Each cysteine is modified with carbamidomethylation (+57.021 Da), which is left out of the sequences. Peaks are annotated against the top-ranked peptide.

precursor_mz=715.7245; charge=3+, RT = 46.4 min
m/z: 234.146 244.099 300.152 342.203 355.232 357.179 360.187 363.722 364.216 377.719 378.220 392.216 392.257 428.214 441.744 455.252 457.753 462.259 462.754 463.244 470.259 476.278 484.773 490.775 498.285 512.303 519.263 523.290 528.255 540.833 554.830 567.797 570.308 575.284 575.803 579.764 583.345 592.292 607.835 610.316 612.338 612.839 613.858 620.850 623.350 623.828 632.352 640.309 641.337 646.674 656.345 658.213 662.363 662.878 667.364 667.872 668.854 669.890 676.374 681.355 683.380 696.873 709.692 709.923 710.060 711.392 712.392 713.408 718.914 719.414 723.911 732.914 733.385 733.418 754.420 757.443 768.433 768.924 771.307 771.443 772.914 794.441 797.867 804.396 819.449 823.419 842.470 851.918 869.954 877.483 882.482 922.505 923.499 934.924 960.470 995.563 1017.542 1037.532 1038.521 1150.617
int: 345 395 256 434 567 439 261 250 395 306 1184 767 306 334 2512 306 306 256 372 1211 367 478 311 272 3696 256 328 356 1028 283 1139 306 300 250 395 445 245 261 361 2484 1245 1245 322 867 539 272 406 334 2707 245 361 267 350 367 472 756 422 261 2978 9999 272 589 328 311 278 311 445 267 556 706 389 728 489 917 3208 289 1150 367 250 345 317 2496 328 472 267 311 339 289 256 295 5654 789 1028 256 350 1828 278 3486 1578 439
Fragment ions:
- 234.146: y2
- 392.216: y4
- 463.244: y5
- 610.316: y6
- 681.355: y7
- 794.441: y8
- 922.505: y9
- 1037.532: y10
- 519.263: y10²⁺
- 1150.617: y11
- 575.803: y11²⁺
- 632.352: y12²⁺
- 528.255: b5
- 641.337: b6
- 754.420: b7
- 377.719: b7²⁺
- 882.482: b8
- 441.744: b8²⁺
- 995.563: b9
- 498.285: b9²⁺
- 554.830: b10²⁺
- 612.338: b11²⁺
- 676.374: b12²⁺
- 732.914: b13²⁺
- 768.433: b14²⁺
- 877.483: b16²⁺
- 623.350: y12-H2O²⁺
- 623.828: y12-NH3²⁺
- 667.364: b12-H2O²⁺
- 667.872: b12-NH3²⁺
- 723.911: b13-H2O²⁺
- 710.060: prec-NH3³⁺
- 342.203: internal LLD
- 355.232: internal ILQ
- 357.179: internal LDQ
- 428.214: internal DQIA
- 470.259: internal QLLD
- 612.839: b11²⁺ iso1
- 733.418: b13²⁺ iso1
Peptide candidates:
1. IHGGYILQLLDQIAFASASK (0.99)
Modified residues: none | Theoretical neutral mass: 2144.1630 Da | Explained intensity: 71% | Bond coverage: 13 of 19 | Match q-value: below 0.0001 | Measured neutral mass: 2144.152 Da

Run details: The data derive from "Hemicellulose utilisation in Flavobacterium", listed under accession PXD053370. This one is from Flavobacterium sp. F52. Proteins were cut into peptides with trypsin. Recorded on Orbitrap Fusion.